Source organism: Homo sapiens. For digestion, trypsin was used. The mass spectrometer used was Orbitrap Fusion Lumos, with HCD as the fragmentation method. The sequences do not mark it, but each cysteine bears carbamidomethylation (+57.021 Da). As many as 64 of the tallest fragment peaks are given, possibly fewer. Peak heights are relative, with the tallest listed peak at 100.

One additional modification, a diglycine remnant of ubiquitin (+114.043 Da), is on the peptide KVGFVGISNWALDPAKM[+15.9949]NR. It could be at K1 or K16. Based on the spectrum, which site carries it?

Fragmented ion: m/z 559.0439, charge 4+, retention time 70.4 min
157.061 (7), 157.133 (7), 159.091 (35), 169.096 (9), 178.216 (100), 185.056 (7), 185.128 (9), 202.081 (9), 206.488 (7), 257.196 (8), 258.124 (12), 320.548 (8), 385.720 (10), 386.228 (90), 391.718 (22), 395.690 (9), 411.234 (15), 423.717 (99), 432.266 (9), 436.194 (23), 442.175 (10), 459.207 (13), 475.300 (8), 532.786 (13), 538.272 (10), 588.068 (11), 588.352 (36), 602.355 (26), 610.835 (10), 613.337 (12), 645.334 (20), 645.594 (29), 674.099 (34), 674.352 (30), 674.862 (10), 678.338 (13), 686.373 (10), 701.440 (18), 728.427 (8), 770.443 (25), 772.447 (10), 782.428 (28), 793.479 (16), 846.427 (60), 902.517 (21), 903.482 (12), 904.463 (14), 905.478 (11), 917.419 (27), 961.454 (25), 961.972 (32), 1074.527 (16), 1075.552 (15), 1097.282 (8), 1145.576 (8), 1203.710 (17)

Site: K16. Peptide: KVGFVGISNWALDPAK[+114.0429]M[+15.9949]NR. Ion evidence (y6²⁺ at 423.717, b6 at 588.352 and y6 at 846.427) fits K16, not K1.

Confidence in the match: 0.99
Identified fragments:
mz,ion
423.717,y6²⁺
386.228,b8-NH3²⁺
846.427,y6
588.352,b6
159.091,imm. W
782.428,y6-CH4SO
961.454,y7
436.194,y3
391.718,y6-CH4SO²⁺
902.517,b9
701.440,b7
1074.527,y8
411.234,int. PAK[+114.0429]
678.338,y4
258.124,int. WA
202.081,int. SN
185.128,int. AL
432.266,b4
169.096,int. PA
257.196,a3
1145.576,y9
157.133,int. AL-CO